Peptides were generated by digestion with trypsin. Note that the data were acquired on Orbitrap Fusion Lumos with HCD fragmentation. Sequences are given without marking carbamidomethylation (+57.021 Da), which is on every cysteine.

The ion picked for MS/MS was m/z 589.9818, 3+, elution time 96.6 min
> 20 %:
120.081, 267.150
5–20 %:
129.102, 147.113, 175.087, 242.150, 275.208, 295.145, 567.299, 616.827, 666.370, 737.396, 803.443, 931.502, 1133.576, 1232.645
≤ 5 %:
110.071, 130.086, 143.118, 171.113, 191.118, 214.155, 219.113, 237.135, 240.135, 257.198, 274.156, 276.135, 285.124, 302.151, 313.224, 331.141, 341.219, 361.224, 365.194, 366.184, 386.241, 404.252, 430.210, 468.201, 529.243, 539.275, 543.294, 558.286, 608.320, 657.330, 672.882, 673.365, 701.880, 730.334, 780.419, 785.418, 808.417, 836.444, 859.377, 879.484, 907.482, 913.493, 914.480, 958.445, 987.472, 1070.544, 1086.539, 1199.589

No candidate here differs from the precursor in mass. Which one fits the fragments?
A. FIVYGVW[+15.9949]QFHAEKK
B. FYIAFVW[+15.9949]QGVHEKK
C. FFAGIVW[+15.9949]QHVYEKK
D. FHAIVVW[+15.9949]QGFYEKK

It is C, FFAGIVW[+15.9949]QHVYEKK. b and y ions matched in the spectrum: 3 for A, 3 for B, 13 for C and 3 for D.

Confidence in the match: very likely
Explained peaks:
imm(H)	110.07
imm(F)	120.08
y1-H2O	129.10
y1-NH3	130.09
GI-CO internal	143.12
y1	147.11
GI internal	171.11
FA-CO internal	191.12
FA internal	219.11
HV internal	237.14
AGI internal	242.15
y2-H2O	257.20
a2	267.15
VW[+15.9949]-CO internal	274.16
y2	275.21
FAG internal	276.14
b2	295.15
VW[+15.9949] internal	302.15
W[+15.9949]Q internal	331.14
AGIV internal	341.22
QHV internal	365.19
b3	366.18
y3-H2O	386.24
y3	404.25
VW[+15.9949]Q internal	430.21
W[+15.9949]QH internal	468.20
HVYE internal	529.24
IVW[+15.9949]Q internal	543.29
y8-H2O^2	558.29
y9^2	616.83
y10^2	673.37
y11^2	701.88
y12^2	737.40
y6	803.44
y7-H2O	913.49
y7-NH3	914.48
y7	931.50
y8	1133.58
y9	1232.65